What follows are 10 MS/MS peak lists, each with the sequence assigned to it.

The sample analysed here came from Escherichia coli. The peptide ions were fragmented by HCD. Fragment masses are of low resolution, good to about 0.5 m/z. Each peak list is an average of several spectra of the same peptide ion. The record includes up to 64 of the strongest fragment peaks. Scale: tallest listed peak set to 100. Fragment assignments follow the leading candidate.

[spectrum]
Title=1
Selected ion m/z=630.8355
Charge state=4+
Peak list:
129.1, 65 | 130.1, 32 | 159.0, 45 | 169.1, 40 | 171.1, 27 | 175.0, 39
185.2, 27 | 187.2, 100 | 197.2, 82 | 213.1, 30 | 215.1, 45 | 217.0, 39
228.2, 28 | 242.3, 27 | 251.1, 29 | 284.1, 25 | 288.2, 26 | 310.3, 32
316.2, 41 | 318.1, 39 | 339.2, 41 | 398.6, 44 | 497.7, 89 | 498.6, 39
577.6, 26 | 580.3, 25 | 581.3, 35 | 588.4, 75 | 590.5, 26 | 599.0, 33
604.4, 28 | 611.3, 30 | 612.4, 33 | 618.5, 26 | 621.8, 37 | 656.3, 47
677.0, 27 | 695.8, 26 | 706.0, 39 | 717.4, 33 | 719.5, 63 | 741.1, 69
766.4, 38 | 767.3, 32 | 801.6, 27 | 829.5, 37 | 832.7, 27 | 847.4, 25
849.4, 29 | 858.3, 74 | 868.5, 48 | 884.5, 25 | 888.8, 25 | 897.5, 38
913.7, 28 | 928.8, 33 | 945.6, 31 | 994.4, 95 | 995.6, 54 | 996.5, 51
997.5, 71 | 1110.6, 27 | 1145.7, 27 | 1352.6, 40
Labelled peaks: 175.0 y1 +R, 588.4 y5, 719.5 y6 +M, 1145.7 y10, 858.3 y16 2+, 215.1 b2 +TI, 316.2 b3 +T, 913.7 y17-H2O 2+, 187.2 a2, 288.2 a3
Proposed sequence: TITDVFEPGSTVKPMVVMTALQR [probable, 90%]

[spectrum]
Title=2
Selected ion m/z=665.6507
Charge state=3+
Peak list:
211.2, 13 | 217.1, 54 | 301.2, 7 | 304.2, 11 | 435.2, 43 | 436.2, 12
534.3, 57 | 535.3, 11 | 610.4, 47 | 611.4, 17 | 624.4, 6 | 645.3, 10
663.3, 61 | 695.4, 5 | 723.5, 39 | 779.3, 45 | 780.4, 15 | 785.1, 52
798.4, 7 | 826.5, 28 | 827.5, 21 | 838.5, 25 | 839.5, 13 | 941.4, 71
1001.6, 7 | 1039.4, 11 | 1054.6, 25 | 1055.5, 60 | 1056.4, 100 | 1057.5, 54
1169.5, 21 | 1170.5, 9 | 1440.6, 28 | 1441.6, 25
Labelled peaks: 304.2 y2 +ER, 435.2 y3 +M, 534.3 y4 +V, 663.3 y5 +E, 941.4 y7 +YD, 1056.4 y8 +N[+0.9840], 1169.5 y9 +L, 1440.6 y12 +GDV, 785.1 y13 2+ +K, 217.1 b2 +SE, 826.5 b8, 1054.6 b10 +LN[+0.9840], 645.3 y5-H2O, 1039.4 y8-NH3, 798.4 a8, 436.2 y3 M+1, 535.3 y4 M+1, 1057.5 y8 M+1, 1170.5 y9 M+1, 1441.6 y12 M+1
Proposed sequence: SEPIKGDVLN[+0.9840]YDEVMER [secure, 99%]

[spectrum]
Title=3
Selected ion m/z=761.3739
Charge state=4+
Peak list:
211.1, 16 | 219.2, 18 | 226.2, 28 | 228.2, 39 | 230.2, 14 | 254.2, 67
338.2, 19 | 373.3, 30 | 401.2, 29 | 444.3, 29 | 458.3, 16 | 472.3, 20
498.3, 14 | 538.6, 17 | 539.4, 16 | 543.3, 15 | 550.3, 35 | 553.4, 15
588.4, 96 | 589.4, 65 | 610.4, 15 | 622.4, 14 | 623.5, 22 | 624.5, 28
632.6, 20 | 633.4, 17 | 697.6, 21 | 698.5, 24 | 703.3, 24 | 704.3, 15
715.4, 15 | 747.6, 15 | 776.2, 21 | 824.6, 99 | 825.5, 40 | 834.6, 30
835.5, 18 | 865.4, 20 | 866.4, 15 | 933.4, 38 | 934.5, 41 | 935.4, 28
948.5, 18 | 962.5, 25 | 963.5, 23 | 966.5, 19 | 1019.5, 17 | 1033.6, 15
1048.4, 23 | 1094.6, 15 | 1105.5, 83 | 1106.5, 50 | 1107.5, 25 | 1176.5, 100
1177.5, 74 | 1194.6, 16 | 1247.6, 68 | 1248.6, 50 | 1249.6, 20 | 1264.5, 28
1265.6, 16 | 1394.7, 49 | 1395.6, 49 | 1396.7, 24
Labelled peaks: 338.2 y2 +YR, 226.2 y3 2+ +I, 588.4 y4 +H, 703.3 y5 +D, 933.4 y7 +VM, 1048.4 y8 +D, 1105.5 y9 +G, 553.4 y9 2+, 1176.5 y10 +A, 1247.6 y11 +A, 624.5 y11 2+, 1394.7 y12 +F, 776.2 y14 2+ +GV, 824.6 y15 2+ +P, 550.3 y15 3+, 228.2 b2 +VQ, 622.4 b6, 865.4 b9 +GN[+0.9840]A, 966.5 b10 +T, 1094.6 b11 +Q, 1395.6 b14 +TSI, 698.5 b14 2+, 211.1 b2-NH3, 948.5 b10-H2O, 1264.5 b13-H2O, 1106.5 y9 M+1, 1177.5 y10 M+1, 1248.6 y11 M+1, 1396.7 b14 M+1
Proposed sequence: VQSGIHGN[+0.9840]ATQTSIPGVFAAGDVMDHIYR [secure, 99%]

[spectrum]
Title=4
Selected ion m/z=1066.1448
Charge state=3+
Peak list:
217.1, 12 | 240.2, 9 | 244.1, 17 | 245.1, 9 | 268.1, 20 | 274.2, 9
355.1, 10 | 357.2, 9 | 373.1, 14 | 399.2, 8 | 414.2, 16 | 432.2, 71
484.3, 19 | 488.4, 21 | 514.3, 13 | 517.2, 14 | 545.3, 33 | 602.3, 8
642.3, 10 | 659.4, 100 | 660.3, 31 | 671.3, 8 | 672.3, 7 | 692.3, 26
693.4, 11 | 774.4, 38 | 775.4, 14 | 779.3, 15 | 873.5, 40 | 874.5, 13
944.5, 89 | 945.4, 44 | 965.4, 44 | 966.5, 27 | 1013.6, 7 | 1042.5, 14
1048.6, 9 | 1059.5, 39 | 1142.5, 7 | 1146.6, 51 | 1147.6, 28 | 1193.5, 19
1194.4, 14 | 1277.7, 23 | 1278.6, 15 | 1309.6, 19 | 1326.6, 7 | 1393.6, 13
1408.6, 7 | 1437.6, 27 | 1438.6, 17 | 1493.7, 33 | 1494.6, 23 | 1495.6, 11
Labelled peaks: 244.1 y4 2+, 602.3 y5 +D, 659.4 y6 +G, 774.4 y7 +D, 873.5 y8 +V, 944.5 y9 +A, 1059.5 y10 +N[+0.9840], 1146.6 y11 +S, 1277.7 y12 +M, 1493.7 y14 +TD, 1326.6 y25 2+, 432.2 b3 +YMH, 545.3 b4 +L, 692.3 b5 +F, 779.3 b6 +S, 965.4 b8 +GE, 1193.5 b10 +VE, 357.2 y3-NH3, 642.3 y6-NH3, 1042.5 y10-NH3, 414.2 b3-H2O, 517.2 a4, 1408.6 a12, 660.3 y6 M+1, 693.4 b5 M+1, 775.4 y7 M+1, 874.5 y8 M+1, 945.4 y9 M+1, 966.5 b8 M+1, 1147.6 y11 M+1, 1194.4 b10 M+1, 1278.6 y12 M+1, 1494.6 y14 M+1
Proposed sequence: YMHLFSGEVEDQPAVTDMSN[+0.9840]AVDGDLQAR [secure, 99%]

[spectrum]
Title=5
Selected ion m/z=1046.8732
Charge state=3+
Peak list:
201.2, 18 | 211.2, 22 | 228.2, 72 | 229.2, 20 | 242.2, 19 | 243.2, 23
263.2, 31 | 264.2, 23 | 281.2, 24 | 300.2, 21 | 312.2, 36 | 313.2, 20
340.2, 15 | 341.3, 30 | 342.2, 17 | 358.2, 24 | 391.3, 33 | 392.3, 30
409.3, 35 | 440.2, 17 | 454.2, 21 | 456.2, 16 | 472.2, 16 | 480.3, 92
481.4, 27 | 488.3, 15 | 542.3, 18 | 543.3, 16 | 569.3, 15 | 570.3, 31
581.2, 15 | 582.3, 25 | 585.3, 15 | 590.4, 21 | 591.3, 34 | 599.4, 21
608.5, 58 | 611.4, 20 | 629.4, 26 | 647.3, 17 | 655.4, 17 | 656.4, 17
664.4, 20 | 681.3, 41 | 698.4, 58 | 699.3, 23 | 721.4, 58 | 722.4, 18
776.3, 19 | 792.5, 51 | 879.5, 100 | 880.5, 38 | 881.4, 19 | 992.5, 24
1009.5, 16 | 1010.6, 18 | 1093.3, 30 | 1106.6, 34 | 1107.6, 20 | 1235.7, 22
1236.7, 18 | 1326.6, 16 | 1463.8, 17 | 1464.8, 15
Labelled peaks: 721.4 y6, 792.5 y7 +A, 879.5 y8 +S, 440.2 y8 2+, 992.5 y9 +L, 1106.6 y10 +N, 1235.7 y11 +E, 1463.8 y13 +DL, 228.2 b2 +VQ, 341.3 b3 +L, 570.3 b5 +DN, 698.4 b6 +Q, 1009.5 b9 +PVD, 585.3 y5-NH3, 211.2 b2-NH3, 681.3 b6-NH3, 1326.6 b12-H2O, 542.3 a5, 456.2 b4 or y4-H2O, 699.3 b6 M+1, 722.4 y6 M+1, 880.5 y8 M+1, 1107.6 y10 M+1, 1236.7 y11 M+1, 1464.8 y13 M+1
Proposed sequence: VQLDNQPVDFTSFLADLENLSAL[+6.0201]QAQQK [probable, 90%]

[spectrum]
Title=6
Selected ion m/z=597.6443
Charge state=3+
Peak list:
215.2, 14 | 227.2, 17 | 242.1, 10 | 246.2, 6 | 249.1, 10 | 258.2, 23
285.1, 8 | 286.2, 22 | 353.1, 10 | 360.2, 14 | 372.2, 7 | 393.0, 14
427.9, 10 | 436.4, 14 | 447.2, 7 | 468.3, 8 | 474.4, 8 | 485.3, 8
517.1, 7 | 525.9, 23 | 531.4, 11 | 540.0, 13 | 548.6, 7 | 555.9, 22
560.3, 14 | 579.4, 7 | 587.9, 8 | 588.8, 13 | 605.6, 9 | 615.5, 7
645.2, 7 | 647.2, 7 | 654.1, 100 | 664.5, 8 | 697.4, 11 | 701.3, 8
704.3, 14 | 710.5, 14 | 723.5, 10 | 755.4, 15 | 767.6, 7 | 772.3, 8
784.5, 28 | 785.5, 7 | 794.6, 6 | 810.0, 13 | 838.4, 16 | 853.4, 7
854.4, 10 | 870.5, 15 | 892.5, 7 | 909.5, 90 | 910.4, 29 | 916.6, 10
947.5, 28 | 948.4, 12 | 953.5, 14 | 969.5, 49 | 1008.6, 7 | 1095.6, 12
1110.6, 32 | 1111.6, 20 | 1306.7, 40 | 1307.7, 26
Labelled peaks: 447.2 y4, 560.3 y5 +L, 697.4 y6 +H, 784.5 y7 +S, 393.0 y7 2+, 947.5 y8 +Y, 474.4 y8 2+, 1110.6 y9 +Y, 555.9 y9 2+, 605.6 y10 2+ +V, 1306.7 y11 +P, 654.1 y11 2+, 436.4 y11 3+, 710.5 y12 2+ +I, 372.2 b4, 485.3 b5 +I, 215.2 y2-NH3, 701.3 y12-H2O 2+, 468.3 b5-NH3, 785.5 y7 M+1, 948.4 y8 M+1, 1111.6 y9 M+1, 1307.7 y11 M+1
Proposed sequence: SVGQIPVYYSHLNTGR [secure, 99%]

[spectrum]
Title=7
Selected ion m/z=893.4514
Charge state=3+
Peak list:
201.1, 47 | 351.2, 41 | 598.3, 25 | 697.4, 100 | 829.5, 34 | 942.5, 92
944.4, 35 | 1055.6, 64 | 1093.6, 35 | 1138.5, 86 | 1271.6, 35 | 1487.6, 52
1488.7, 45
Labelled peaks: 598.3 b5, 697.4 b6 +V, 942.5 b8 +MN, 1055.6 b9 +L, 1271.6 b11 +SE, 1487.6 b13 +SE, 1488.7 b13 M+1
Proposed sequence: TNREPVMNLSESEVQEQLDNL[+6.0201]VK [probable, 90%]

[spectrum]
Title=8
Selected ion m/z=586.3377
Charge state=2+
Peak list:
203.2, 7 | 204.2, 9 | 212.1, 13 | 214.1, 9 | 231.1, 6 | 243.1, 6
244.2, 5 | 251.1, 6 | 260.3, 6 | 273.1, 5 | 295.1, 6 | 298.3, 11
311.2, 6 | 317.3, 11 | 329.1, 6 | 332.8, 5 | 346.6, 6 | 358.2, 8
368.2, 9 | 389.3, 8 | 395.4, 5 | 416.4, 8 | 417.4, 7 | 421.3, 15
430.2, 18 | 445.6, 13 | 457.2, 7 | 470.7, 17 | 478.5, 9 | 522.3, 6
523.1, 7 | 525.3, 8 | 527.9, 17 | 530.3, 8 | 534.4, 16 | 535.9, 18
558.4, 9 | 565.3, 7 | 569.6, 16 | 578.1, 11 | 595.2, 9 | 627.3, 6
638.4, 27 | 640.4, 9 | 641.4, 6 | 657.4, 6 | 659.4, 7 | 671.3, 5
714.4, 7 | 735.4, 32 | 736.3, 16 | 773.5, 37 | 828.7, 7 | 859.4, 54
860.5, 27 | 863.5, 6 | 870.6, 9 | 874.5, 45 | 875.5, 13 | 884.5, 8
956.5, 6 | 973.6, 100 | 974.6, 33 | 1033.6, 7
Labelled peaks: 204.2 y2 +GK, 317.3 y3 +L, 416.4 y4 +V, 530.3 y5 +N, 659.4 y6 +E, 773.5 y7 +N, 874.5 y8 +T, 973.6 y9 +V, 298.3 b3 +VVV, 956.5 y9-NH3, 478.5 y9-H2O 2+, 527.9 y10-H2O 2+, 875.5 y8 M+1, 974.6 y9 M+1
Proposed sequence: VVVTNENVLGK [secure, 99%]

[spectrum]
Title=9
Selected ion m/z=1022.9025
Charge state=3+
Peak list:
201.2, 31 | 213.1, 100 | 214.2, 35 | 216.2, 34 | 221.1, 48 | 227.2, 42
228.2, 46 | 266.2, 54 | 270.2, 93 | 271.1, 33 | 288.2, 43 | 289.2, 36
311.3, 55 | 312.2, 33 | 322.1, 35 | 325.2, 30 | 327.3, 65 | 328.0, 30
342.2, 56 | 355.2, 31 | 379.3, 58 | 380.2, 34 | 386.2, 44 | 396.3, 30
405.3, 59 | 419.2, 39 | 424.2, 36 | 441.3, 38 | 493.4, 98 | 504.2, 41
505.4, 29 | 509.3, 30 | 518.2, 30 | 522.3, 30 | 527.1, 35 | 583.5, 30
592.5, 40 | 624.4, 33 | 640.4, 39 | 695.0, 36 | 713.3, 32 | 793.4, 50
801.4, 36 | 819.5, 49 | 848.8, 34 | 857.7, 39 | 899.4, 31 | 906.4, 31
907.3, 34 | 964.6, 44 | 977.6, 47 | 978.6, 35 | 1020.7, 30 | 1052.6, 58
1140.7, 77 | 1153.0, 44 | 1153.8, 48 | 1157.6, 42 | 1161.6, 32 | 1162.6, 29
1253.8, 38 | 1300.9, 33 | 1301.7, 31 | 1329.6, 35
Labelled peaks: 379.3 y3 +L[+6.0201]LK, 493.4 y4 +N, 592.5 y5 +V, 819.5 y7 +NL, 977.6 y9 +GT, 1140.7 y10 +Y, 1253.8 y11 +L, 213.1 b2 +VI, 270.2 b3 +G, 325.2 b6 2+ +YTD, 978.6 y9 M+1
Proposed sequence: VIGYTDLPGRLPTQSSQLYGTNLVNL[+6.0201]LK [probable, 90%]

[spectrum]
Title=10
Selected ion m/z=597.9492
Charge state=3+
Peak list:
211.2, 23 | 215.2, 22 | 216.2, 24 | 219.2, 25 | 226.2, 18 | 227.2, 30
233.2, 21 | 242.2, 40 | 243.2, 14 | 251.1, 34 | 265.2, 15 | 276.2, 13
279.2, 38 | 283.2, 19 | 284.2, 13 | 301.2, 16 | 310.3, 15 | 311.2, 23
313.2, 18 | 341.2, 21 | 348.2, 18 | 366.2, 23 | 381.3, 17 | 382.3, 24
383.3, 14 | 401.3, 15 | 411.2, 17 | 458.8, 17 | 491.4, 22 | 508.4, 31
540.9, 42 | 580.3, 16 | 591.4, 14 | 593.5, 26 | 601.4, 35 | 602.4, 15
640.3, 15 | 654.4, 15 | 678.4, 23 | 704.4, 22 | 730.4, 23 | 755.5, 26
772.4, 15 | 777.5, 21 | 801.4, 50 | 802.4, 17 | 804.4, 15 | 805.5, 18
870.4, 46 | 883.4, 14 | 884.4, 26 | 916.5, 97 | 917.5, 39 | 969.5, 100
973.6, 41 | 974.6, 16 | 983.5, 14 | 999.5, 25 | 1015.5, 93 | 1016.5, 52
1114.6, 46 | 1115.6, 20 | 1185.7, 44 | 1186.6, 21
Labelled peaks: 276.2 y2 +TR, 601.4 y5 +GHM, 301.2 y5 2+, 730.4 y6 +E, 801.4 y7 +A, 401.3 y7 2+, 916.5 y8 +D, 458.8 y8 2+, 1015.5 y9 +V, 508.4 y9 2+, 1114.6 y10 +V, 1185.7 y11 +A, 593.5 y11 2+, 279.2 b2 +YD, 366.2 b3 +S, 777.5 b8, 348.2 b3-H2O, 973.6 b10-H2O, 251.1 a2, 678.4 b7 or y13 2+, 602.4 y5 M+1, 802.4 y7 M+1, 917.5 y8 M+1, 974.6 b10-H2O M+1, 1016.5 y9 M+1, 1115.6 y10 M+1, 1186.6 y11 M+1
Proposed sequence: YDSAGLAVVDAEGHMTR [secure, 99%]